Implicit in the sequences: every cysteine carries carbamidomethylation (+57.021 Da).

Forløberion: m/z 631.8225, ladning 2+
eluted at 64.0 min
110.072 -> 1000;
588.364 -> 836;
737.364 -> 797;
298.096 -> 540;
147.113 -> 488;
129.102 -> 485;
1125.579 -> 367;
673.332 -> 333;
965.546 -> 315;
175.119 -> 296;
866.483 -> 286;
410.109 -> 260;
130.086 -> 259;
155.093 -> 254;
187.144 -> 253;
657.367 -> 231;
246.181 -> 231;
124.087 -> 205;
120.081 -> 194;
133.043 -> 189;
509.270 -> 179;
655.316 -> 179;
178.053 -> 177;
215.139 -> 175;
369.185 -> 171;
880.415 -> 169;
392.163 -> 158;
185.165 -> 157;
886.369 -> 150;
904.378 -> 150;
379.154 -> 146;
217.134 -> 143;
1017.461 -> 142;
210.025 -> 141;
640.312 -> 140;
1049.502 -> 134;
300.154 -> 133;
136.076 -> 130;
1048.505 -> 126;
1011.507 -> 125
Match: HCVAFMGTLVK
Assignment confidence: near certain
Mods: only the fixed ones
Precursor mass error: -0.5 ppm
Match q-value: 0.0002
Protein: Calcium-transporting ATPase (A0A0F7SFB3)
Species: Phaffia rhodozyma
Precursor neutral mass: 1261.630 Da
Peak assignments: 147.113 -> y1; 246.181 -> y2; 866.483 -> y8; 965.546 -> y9; 1125.579 -> y10; 298.096 -> b2; 904.378 -> b8; 1017.461 -> b9; 129.102 -> y1-H2O; 130.086 -> y1-NH3; 379.154 -> b3-H2O; 886.369 -> b8-H2O; 110.072 -> H immonium; 120.081 -> F immonium; 133.043 -> C(cam) immonium

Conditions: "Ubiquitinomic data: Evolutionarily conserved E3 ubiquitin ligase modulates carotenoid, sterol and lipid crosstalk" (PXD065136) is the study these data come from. The sample was obtained from Phaffia rhodozyma. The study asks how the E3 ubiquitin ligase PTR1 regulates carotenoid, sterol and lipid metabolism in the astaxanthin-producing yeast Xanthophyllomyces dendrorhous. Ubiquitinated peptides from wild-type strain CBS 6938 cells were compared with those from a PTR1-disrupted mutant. Experimental condition: strain: CBS 6938; genotype: wild type; material: cells; time: 12 h culture; extract: K-ε-GG ubiquitin remnant peptide enrichment. Peptides were produced with trypsin as the protease. The measurements used Q Exactive HF-X as the mass spectrometer and HCD for fragmentation.